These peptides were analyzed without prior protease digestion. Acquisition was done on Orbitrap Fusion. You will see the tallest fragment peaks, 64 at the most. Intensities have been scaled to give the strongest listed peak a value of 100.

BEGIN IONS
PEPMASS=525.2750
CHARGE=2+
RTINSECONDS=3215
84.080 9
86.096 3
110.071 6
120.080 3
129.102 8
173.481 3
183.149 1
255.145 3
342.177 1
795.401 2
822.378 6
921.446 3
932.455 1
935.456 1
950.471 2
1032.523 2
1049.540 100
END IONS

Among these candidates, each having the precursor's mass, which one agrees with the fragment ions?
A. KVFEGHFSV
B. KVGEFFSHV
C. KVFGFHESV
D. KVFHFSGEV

Final answer: B, KVGEFFSHV. Matched fragment ions of the b and y series: 3 for A, 6 for B, 3 for C and 3 for D.

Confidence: 99%
Annotated peaks: y2 (255.145) | y3 (342.177) | y7 (822.378) | y8 (921.446) | b7 (795.401) | b8 (932.455) | prec (1049.540) | imm K-17 (84.080) | imm H (110.071) | imm F (120.080)